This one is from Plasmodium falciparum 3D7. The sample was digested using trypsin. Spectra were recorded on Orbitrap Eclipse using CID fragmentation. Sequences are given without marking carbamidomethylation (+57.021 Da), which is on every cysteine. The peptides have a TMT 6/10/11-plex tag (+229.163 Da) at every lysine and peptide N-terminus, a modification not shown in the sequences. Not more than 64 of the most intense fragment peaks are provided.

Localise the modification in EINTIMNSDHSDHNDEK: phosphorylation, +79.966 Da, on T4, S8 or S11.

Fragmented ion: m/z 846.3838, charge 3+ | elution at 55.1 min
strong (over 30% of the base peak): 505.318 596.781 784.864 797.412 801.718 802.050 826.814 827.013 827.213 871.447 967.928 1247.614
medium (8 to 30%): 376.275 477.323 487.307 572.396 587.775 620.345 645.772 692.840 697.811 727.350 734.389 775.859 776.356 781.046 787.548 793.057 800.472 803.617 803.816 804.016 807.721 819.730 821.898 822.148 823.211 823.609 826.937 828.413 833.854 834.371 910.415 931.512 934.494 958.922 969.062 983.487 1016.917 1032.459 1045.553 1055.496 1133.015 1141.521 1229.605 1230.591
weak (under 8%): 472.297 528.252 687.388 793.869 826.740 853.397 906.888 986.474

The answer is S11, corresponding to EINTIMNSDHS(+79.97)DHNDEK. The assignment to S11 agrees with y8^2 at 645.772, b10^2 at 692.840 and b9 at 1247.614, while the assignment to S8 does not. It is S11, and not T4, that fits y8^2 at 645.772, y11^2 at 803.816 and b9 at 1247.614.

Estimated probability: 98%
Identified fragments: 596.78 [y8-98^2], 1247.61 [b9], 871.45 [y5], 505.32 [y2], 784.86 [b12-98^2], 967.93 [b15-98^2], 645.77 [y8^2], 1055.50 [y7-98], 376.28 [y1], 803.82 [y11^2], 1016.92 [b15^2], 692.84 [b10^2], 620.35 [y3], 727.35 [b11-98^2], 734.39 [y4], 800.47 [b5], 931.51 [b6], 1045.55 [b7], 1032.46 [b16-98^2], 910.42 [b14-98^2], 833.85 [b12^2], 1229.61 [b9-18], 487.31 [y2-18], 697.81 [y10-98^2], 1230.59 [b9-17], 528.25 [y7-98^2], 687.39 [b4], 986.47 [y6], 853.40 [b13-98^2], 472.30 [b2]